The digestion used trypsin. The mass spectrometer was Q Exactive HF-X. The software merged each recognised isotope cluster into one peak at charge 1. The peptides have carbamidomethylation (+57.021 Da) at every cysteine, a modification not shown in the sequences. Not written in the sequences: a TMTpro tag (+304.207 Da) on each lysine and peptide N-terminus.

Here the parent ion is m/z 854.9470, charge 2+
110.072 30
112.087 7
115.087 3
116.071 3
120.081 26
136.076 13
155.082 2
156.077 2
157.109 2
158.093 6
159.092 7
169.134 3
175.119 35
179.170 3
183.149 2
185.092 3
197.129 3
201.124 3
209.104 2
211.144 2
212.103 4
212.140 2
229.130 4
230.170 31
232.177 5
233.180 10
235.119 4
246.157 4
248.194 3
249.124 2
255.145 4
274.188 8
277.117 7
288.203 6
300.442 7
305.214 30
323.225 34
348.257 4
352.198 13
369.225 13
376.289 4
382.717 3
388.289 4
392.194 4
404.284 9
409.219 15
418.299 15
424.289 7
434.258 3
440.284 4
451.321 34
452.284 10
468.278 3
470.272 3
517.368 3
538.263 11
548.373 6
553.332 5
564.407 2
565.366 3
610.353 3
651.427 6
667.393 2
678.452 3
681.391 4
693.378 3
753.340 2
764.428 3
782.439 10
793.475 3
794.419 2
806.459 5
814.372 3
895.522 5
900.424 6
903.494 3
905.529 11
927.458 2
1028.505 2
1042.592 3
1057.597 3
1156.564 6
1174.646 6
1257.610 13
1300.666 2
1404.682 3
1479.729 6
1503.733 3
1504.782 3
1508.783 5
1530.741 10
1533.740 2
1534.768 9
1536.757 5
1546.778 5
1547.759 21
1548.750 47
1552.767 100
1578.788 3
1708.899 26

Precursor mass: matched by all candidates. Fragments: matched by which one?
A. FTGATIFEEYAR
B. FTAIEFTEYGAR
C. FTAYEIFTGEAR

A, which is FTGATIFEEYAR.

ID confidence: secure, 99%
Interpreted peaks:
mz,ion
175.119,y1
246.157,y2
409.219,y3
538.263,y4
814.372,y6
927.458,y7
1028.505,y8
1156.564,y10
1257.610,y11
452.284,b1
553.332,b2
610.353,b3
681.391,b4
782.439,b5
895.522,b6
1042.592,b7
1300.666,b9
1534.768,b11
157.109,y1-H2O
158.093,y1-NH3
229.130,y2-NH3
392.194,y3-NH3
764.428,b5-H2O
424.289,a1
1708.899,precursor
112.087,immonium R-NH3
120.081,immonium F
136.076,immonium Y
305.214,intact tag